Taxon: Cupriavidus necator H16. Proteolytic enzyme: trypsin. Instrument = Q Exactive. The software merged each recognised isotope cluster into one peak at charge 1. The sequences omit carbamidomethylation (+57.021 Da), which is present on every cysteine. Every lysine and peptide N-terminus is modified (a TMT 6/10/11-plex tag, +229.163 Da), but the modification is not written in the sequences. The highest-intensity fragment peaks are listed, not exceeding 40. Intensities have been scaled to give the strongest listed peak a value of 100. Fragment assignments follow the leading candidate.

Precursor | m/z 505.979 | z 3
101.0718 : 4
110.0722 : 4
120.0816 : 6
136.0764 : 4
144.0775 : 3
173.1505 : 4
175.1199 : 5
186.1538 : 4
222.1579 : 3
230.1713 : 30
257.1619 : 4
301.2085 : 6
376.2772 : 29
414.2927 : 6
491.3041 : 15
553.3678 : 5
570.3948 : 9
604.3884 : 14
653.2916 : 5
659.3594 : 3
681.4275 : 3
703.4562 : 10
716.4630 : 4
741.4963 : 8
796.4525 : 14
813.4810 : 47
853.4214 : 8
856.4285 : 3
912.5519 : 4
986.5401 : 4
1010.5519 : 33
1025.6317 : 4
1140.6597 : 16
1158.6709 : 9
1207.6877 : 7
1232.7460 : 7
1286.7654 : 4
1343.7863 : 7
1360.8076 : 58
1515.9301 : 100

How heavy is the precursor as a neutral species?
Result 1514.915 Da; calc: (m/z − 1.00728) × 3.

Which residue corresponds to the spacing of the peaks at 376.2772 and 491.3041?
The observed gap, 115.0269, agrees with the residue mass of aspartate (D), 115.0269.

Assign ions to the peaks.
imm. Q (101.07) | cleaved tag (230.17) | b1 (301.21) | y1 (376.28) | b2 (414.29) | y2 (491.30) | b3-NH3 (553.37) | b3 (570.39) | y3 (604.39) | b4-NH3 (681.43) | y4 (703.46) | b5-NH3 (796.45) | b5 (813.48) | b6 (912.55) | b7 (1025.63) | b8 (1140.66) | precursor (1515.93)

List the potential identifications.
AIRQDVLDK
Chance of being right: 99%

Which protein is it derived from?
Acetoacetyl-CoA reductase (phaB, P14697), residues 193 to 201.

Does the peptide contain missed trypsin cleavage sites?
The missed-cleavage count is 1, with no cut after R3.